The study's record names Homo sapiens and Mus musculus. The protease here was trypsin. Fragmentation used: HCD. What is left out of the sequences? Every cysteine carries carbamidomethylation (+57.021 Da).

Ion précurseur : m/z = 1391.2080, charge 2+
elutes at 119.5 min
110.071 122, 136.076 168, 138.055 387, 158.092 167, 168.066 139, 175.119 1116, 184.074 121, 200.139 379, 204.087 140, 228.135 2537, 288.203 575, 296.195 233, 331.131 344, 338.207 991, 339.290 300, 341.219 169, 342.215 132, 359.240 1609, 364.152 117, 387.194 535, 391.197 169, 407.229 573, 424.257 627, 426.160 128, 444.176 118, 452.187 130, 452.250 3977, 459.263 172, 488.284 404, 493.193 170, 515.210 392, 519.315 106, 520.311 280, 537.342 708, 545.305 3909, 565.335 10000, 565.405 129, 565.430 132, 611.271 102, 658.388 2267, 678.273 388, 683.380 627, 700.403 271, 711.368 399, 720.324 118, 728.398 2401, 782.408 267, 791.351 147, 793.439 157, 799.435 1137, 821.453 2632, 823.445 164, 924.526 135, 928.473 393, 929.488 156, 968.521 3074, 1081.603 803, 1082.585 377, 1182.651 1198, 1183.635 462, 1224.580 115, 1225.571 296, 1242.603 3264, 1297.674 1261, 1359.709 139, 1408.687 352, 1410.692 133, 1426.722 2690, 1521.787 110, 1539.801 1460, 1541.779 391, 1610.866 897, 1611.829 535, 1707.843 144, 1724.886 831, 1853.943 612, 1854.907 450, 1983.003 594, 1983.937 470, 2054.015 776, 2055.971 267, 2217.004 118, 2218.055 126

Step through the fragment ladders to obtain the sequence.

The precursor at m/z 1391.2080 with charge 2+ has a neutral mass of 2780.401 Da.

y series from the C-terminal end, starting value H2O + H+ (19.018):
y1 175.119: +156.101 = R
y2 288.203: +113.084 = L/I
y3 359.240: +71.037 = A
y4 488.284: +129.044 = E
y5 545.305: +57.021 = G
y6 658.388: +113.083 = L/I
y7 821.453: +163.065 = Y
y8 968.521: +147.068 = F
y9 1081.603: +113.082 = L/I
y10 1182.651: +101.048 = T
y11 1297.674: +115.023 = D
y12 1426.722: +129.048 = E
y13 1539.801: +113.079 = L/I
y15 1724.886: +185.085 = tentatively A + N, or G + Q, order unknown
y16 1853.943: +129.057 = E
y18 2054.015: +200.072 = tentatively A + E, order unknown
Step from the final y ion to the whole peptide (MH+): 727.39 = an open gap

Reading the b ions from the N-terminus, with a proton (1.007) as the start:
b 338.207: +337.200 = an open gap
b 452.250: +114.043 = N
b 565.335: +113.085 = L/I
b 728.398: +163.063 = Y
b 799.435: +71.037 = A
b 928.473: +129.038 = E
b 1242.603: +314.130 = tentatively Q + W, order unknown

What the steps support is (337.200 Da)NLYAEE(185.085 Da)LEDTLFYLGEALR; they leave the rest open. Read L as L or I.

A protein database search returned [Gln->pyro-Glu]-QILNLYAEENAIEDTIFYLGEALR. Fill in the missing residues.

Gap 337.200 -> [Gln->pyro-Glu]-QIL (337.200)
Gap 185.085 -> NA (185.080)
The whole peptide comes to 2780.391 Da, against 2780.401 measured.

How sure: 0.99
Fragment matches: {"136.076": "imm(Y)", "158.092": "y1-17", "175.119": "y1", "200.139": "LN-28 internal", "228.135": "LN internal", "288.203": "y2", "338.207": "b3", "341.219": "ILN internal", "342.215": "y3-17", "359.240": "y3", "364.152": "YAE internal", "391.197": "NLY internal", "424.257": "a4", "444.176": "AEEN internal", "452.250": "b4", "488.284": "y4", "493.193": "YAEE internal", "537.342": "a5", "545.305": "y5", "565.335": "b5", "658.388": "y6", "700.403": "a6", "711.368": "b6-17", "728.398": "b6", "782.408": "b7-17", "799.435": "b7", "821.453": "y7", "928.473": "b8", "968.521": "y8", "1081.603": "y9", "1182.651": "y10", "1224.580": "b11-18", "1225.571": "b11-17", "1242.603": "b11", "1297.674": "y11", "1426.722": "y12", "1521.787": "y13-18", "1539.801": "y13", "1724.886": "y15", "1853.943": "y16", "2054.015": "y18"}